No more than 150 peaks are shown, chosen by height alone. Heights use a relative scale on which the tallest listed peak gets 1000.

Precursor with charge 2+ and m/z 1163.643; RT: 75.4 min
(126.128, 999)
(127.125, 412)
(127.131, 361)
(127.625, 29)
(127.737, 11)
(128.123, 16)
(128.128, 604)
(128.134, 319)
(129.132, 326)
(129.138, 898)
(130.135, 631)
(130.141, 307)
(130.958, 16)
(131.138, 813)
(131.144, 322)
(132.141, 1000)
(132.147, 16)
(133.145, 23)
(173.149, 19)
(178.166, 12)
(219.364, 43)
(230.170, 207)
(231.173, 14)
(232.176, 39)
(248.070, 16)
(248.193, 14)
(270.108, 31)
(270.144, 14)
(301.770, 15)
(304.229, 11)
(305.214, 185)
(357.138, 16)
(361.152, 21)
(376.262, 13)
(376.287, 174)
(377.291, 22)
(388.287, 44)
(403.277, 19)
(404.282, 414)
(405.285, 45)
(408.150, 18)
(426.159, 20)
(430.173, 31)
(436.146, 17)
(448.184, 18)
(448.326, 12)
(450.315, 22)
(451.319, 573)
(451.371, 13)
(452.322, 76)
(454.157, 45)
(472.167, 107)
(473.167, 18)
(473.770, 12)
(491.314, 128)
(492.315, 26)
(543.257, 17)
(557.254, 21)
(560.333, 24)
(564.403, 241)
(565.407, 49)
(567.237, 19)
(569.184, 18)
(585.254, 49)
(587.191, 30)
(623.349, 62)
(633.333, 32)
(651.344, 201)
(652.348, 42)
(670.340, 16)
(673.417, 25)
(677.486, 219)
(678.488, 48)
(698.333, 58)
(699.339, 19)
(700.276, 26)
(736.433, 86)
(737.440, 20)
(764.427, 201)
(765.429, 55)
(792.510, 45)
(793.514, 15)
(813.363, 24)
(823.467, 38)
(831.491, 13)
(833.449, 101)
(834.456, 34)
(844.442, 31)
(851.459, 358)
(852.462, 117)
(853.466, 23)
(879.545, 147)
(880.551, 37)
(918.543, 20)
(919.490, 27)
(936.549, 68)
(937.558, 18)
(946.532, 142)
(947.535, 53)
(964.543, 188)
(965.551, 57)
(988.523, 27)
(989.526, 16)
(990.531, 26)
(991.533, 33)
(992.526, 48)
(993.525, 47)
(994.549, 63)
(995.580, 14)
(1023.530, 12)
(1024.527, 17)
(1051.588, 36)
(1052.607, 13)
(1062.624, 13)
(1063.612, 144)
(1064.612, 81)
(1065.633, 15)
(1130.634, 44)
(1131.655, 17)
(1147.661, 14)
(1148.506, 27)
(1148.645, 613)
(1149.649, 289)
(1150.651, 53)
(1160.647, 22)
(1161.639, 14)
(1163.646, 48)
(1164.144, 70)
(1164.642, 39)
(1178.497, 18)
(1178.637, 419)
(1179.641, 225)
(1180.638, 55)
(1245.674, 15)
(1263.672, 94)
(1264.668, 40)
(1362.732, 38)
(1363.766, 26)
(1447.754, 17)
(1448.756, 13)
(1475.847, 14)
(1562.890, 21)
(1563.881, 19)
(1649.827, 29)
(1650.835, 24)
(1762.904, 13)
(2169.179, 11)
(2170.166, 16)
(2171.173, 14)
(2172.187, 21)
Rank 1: (tmtpro)-VSC(cam)LSIVDPGDSDIIK(tmtpro) - 0.99
Mods: a TMTpro tag on the N-terminus, carbamidomethylation on C3 and a TMTpro tag on K16 | Molecular formula: C89[13C]14H174N20[15N]4O33S | Neutral mass: 2325.271 Da
Peak assignments:
132.141  tag reporter
126.128  tag reporter
129.138  tag reporter
131.138  tag reporter
130.135  tag reporter
1148.645  y(8)
128.128  tag reporter
451.319  y(1)
1178.637  b(8)
404.282  b(1)
127.125  tag reporter
127.131  tag reporter
851.459  b(5)
129.132  tag reporter
131.144  tag reporter
128.134  tag reporter
130.141  tag reporter
1149.649  y(8) iso1
564.403  y(2)
1179.641  b(8) iso1
677.486  y(3)
651.344  b(3)
764.427  b(4)
964.543  b(6)
305.214  intact tag
376.287  a(1)
879.545  y(5)
1063.612  b(7)
946.532  b(6)-18
491.314  b(2)
852.462  b(5) iso1
472.167  int(PGDSD)
833.449  b(5)-18
1263.672  y(9)
736.433  a(4)
1064.612  b(7) iso1
452.322  y(1) iso1
1164.144  prec^2 iso1
936.549  a(6)
623.349  a(3)
965.551  b(6) iso1
1180.638  b(8) iso2
765.429  b(4) iso1
947.535  b(6)-18 iso1
1150.651  a(8)
585.254  int(PGDSDI)
565.407  y(2) iso1
678.488  y(3) iso1
1163.646  prec^2
792.510  y(4)
405.285  b(1) iso1
1130.634  y(8)-18
652.348  b(3) iso1
1264.668  y(9) iso1
1164.642  prec^2 iso2
823.467  a(5)
1362.732  y(10)
880.551  y(5) iso1
1051.588  y(7)
834.456  b(5)-18 iso1
633.333  b(3)-18
270.108  int(DPG)
492.315  b(2) iso1
853.466  b(5) iso2
133.145  tag reporter
377.291  a(1) iso1
361.152  int(SC(cam)L)
737.440  a(4) iso1
448.184  int(SC(cam)LS)
473.167  int(PGDSD) iso1
937.558  a(6) iso1
132.147  tag reporter
248.070  int(SC(cam))
128.123  tag reporter
357.138  int(PGDS)
793.514  y(4) iso1

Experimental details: The sample analysed here came from Arabidopsis thaliana. Recorded for this sample: material: seedlings; medium: MS solid medium. Enzymatic digestion was performed using trypsin. MS/MS on Q Exactive HF, fragmentation by HCD.